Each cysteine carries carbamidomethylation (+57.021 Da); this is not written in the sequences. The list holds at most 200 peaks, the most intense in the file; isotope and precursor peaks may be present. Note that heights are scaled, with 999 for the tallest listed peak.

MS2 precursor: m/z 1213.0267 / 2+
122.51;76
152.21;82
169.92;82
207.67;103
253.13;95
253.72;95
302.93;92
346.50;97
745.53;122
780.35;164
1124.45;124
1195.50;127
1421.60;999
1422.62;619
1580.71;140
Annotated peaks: 780.35 = y8 | 1124.45 = y12 | 1195.50 = y13 | 1421.60 = y15 | 1422.62 = y15 13C
Call: SAETPASTTSAPEAGESASTESGDGK - 35%; else SSDVPASTTSAPEAGESASTESGDGK - 25%
The fragments do not clearly separate these candidates.
Precursor neutral mass: 2424.039 Da

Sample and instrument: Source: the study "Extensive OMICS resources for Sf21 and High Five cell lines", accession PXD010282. Species listed for the study: Spodoptera frugiperda and Trichoplusia ni. Sample conditions: strain: High Five; material: cells; extract: tryptic peptides, high pH reversed-phase prefractionated; method: MaxQuant Andromeda peak list, HCD FTMS. Proteins were subjected to digestion with trypsin. Where isotope peaks gave a fragment's charge, it was converted to its singly charged m/z.